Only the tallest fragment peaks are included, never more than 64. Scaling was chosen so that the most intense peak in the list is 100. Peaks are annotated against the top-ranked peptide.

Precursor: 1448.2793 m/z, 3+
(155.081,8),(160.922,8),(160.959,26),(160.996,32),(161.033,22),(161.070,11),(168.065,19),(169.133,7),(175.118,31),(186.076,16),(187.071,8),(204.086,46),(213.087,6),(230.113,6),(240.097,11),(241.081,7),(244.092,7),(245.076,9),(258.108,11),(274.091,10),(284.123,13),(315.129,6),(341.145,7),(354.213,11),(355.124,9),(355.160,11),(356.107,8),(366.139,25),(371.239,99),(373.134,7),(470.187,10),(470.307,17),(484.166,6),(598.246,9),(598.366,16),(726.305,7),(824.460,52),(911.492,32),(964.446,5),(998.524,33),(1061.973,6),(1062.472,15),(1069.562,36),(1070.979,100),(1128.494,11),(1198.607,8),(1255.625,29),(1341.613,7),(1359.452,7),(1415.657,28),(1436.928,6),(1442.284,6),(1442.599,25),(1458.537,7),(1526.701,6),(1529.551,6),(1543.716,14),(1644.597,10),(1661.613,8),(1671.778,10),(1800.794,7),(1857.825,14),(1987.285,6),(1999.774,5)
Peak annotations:
155.081: internal PG
175.118: y(1)
187.071: internal AD
213.087: internal DP
230.113: a(2)
240.097: b(2)-H2O
241.081: b(2)-NH3
244.092: internal QD
245.076: internal ED
258.108: b(2)
284.123: internal ADP
315.129: internal QAD
341.145: internal ADPG
354.213: y(3)-NH3
355.124: b(3)-H2O
355.160: internal PEQ
356.107: b(3)-NH3
371.239: y(3)
373.134: b(3)
470.187: internal PGEGE
470.307: y(4)
484.166: b(4)-H2O
598.246: internal PGEGEQ
598.366: y(5)
824.460: y(7)
911.492: y(8)
998.524: y(9)
1061.973: y(20)-H2O²⁺
1062.472: y(20)-NH3²⁺
1069.562: y(10)
1070.979: y(20)²⁺
1128.494: y(21)²⁺
1198.607: y(11)
1255.625: y(12)
1341.613: y(26)²⁺
1359.452: b(11)-NH3
1415.657: y(13)
1442.599: p-NH3³⁺
1458.537: b(12)-NH3
1529.551: b(13)-NH3
1543.716: y(14)
1644.597: b(14)-NH3
1661.613: b(14)
1671.778: y(15)
1857.825: y(17)
1999.774: b(18)-NH3
Match: QEDEQDTDYDHVADGGLQADPGEGEQQC[+57.0215]GEASSPEQVPVR
Estimated confidence: 99%
Mods: carbamidomethylation on C28 | Molecular formula: C175H264N52O76S | Mass error: +1.1 ppm | Observed mass: 4341.816 Da | Order not shown by the fragments: Q1-E2, E4-D14, G15-A19, P21-E23, G24-E25, P34-E35, P38-V39

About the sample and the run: Proteins digested either in solution (ISD) or by protein aggregation capture (PAC); optional plasma pretreatments coded SMSC and RPR; LC-MS/MS proteomics. The digestion used trypsin. Fragmented using HCD.